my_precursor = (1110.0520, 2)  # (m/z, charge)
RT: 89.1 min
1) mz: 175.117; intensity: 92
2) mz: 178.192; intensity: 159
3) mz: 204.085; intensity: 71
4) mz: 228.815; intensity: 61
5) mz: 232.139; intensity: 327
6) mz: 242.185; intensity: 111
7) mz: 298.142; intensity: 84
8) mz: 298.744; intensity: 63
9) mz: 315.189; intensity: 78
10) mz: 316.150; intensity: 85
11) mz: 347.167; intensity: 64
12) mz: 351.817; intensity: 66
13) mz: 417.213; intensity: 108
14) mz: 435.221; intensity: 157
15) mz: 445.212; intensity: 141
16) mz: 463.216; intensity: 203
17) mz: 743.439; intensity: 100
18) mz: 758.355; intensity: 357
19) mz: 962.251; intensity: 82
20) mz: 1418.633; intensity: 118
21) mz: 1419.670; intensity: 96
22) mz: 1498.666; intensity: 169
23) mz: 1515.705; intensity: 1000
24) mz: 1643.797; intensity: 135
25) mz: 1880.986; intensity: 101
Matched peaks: 175.117: y(1); 743.439: y(6); 1418.633: y(12); 1515.705: y(13); 758.355: y(13)++; 1643.797: y(14); 316.150: b(3); 463.216: b(4); 1498.666: y(13)-NH3; 298.142: b(3)-H2O; 445.212: b(4)-H2O; 435.221: a(4); 242.185: internal IK
Match: LDSFIKPPEC[Carbamidomethyl]SSDVNLELR [90%]
Mods: carbamidomethylation on C10
Molecular formula: C96H155N25O33S
Matched intensity: 68%
Bond coverage: 7 of 18
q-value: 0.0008
Protein: Guided entry of tail-anchored proteins factor CAMLG (CAMLG, P49069)
Location: 114-132
Taxon: Homo sapiens
Residues whose order the peaks leave open: L1-S3, P8-D13, V14-L18

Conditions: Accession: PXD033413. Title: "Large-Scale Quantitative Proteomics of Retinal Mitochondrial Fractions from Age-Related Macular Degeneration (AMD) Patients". Source species: Homo sapiens. Conditions of this sample: material: retinal pigment epithelium, organelle-enriched fraction; clinical group: no AMD (Minnesota Grading System stage 1). The peptides come from proteins digested with trypsin. Data were collected on Orbitrap Fusion Lumos.